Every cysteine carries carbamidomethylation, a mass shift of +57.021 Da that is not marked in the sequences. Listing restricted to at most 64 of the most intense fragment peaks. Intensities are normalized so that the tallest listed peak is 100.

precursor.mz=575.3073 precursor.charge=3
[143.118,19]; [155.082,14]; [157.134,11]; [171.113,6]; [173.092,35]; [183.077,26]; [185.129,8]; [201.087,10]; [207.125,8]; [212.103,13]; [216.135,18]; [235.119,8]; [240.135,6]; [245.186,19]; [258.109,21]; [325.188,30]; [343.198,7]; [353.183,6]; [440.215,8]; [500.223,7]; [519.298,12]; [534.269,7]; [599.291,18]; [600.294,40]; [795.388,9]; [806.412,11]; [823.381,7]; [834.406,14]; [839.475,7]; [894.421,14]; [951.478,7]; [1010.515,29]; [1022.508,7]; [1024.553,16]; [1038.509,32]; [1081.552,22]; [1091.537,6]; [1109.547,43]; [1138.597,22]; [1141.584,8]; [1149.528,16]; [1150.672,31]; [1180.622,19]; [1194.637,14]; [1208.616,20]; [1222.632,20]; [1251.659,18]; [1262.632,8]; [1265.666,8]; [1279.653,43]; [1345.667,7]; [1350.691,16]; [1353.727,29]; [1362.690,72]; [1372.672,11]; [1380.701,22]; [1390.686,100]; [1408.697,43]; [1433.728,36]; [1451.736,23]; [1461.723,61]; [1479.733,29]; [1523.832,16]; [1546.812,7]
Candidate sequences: {"EAGISKNGQTREHALL": "confident, 99%"}
Mods: none
Elemental formula: C72H122N24O25
Calculated mass: 1722.9013 Da
Mass error: -0.7 ppm
Backbone bonds with an ion: 8 of 15
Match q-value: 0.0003
Taxon: Caenorhabditis elegans
What each peak is:
[143.118,19] (n/a); [155.082,14] (n/a); [157.134,11] (n/a); [171.113,6] (n/a); [173.092,35] (a2); [183.077,26] (b2-H2O); [185.129,8] (n/a); [201.087,10] (b2); [207.125,8] (n/a); [212.103,13] (n/a); [216.135,18] (n/a); [235.119,8] (n/a); [240.135,6] (n/a); [245.186,19] (y2); [258.109,21] (b3); [325.188,30] (n/a); [343.198,7] (n/a); [353.183,6] (b4-H2O); [440.215,8] (b5-H2O); [500.223,7] (n/a); [519.298,12] (n/a); [534.269,7] (n/a); [599.291,18] (n/a); [600.294,40] (n/a); [795.388,9] (n/a); [806.412,11] (n/a); [823.381,7] (n/a); [834.406,14] (n/a); [839.475,7] (y7); [894.421,14] (n/a); [951.478,7] (n/a); [1010.515,29] (n/a); [1022.508,7] (n/a); [1024.553,16] (y9); [1038.509,32] (n/a); [1081.552,22] (n/a); [1091.537,6] (n/a); [1109.547,43] (n/a); [1138.597,22] (y10); [1141.584,8] (n/a); [1149.528,16] (n/a); [1150.672,31] (n/a); [1180.622,19] (n/a); [1194.637,14] (n/a); [1208.616,20] (n/a); [1222.632,20] (n/a); [1251.659,18] (n/a); [1262.632,8] (n/a); [1265.666,8] (n/a); [1279.653,43] (n/a); [1345.667,7] (n/a); [1350.691,16] (n/a); [1353.727,29] (y12); [1362.690,72] (n/a); [1372.672,11] (n/a); [1380.701,22] (a13); [1390.686,100] (b13-H2O); [1408.697,43] (b13); [1433.728,36] (n/a); [1451.736,23] (a14); [1461.723,61] (b14-H2O); [1479.733,29] (b14); [1523.832,16] (y14); [1546.812,7] (n/a)

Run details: Source species: Caenorhabditis elegans. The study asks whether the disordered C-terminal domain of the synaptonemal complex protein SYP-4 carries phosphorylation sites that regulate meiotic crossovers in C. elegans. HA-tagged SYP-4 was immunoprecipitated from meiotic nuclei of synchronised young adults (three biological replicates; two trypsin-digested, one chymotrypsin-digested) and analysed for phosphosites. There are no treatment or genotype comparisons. Sample details: strain: syp-4::ha(ie29); gfp::cosa-1(meIs8); genotype: HA-tagged SYP-4, GFP-tagged COSA-1; material: meiotic nuclei from germline; time: young adult (48 hours after L1); medium: peptone-enriched nematode growth medium with E. coli OP50; treatment: bait: anti-HA antibody (SYP-4::HA); extract: anti-HA immunoprecipitation, in-gel digestion. Protease used: chymotrypsin.